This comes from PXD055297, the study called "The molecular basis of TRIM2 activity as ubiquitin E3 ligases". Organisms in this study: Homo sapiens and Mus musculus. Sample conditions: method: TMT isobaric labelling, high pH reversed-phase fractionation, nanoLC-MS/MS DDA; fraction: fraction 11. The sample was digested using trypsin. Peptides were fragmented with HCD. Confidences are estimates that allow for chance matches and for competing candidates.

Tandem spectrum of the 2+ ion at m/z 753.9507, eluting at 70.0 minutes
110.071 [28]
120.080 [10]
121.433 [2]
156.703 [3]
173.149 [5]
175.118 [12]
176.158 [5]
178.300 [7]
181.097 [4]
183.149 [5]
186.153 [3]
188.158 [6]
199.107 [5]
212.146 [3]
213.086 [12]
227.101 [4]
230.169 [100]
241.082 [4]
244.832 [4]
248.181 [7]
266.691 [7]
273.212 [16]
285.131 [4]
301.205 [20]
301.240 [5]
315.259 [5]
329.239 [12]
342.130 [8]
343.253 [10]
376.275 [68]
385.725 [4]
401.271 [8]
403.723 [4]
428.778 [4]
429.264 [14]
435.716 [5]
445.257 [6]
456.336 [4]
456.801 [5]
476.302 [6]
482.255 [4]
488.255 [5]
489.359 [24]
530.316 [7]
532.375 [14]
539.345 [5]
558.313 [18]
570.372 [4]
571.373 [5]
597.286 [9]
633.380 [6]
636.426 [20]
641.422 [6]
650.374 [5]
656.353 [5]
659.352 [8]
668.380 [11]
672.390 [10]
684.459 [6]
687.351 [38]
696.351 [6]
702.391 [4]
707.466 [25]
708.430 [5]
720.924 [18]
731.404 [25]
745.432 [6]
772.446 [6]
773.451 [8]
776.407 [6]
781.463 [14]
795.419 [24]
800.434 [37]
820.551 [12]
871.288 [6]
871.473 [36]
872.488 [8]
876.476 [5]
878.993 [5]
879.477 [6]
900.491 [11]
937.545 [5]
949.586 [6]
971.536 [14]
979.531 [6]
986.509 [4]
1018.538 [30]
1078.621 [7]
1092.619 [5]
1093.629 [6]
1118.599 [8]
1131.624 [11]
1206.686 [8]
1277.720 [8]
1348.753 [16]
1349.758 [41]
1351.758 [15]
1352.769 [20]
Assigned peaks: y1 (376.275); y2 (489.359); y3 (636.426); y4 (707.466); y5 (820.551); y6 (949.586); y7 (1078.621); y8 (1206.686); b1 (301.205); b2 (429.264); b3 (558.313); b4 (687.351); b5 (800.434); b6 (871.473); b7 (1018.538); b8 (1131.624); a1 (273.212); a2 (401.271); a3 (530.316); a4 (659.352); parent-NH3²⁺ (745.432); F immonium (120.080); whole tag (230.169)
Sequence: [TMT6plex]-AQEEIAFLK[TMT6plex]
Posterior probability: 99%
Modified residues: a TMT 6/10/11-plex tag on the N-terminus and a TMT 6/10/11-plex tag on K9; Formula: C64[13C]8H117N13[15N]2O19; Theoretical neutral mass: 1505.8859 Da; Mass error: +0.6 ppm; Share of listed intensity explained: 47%; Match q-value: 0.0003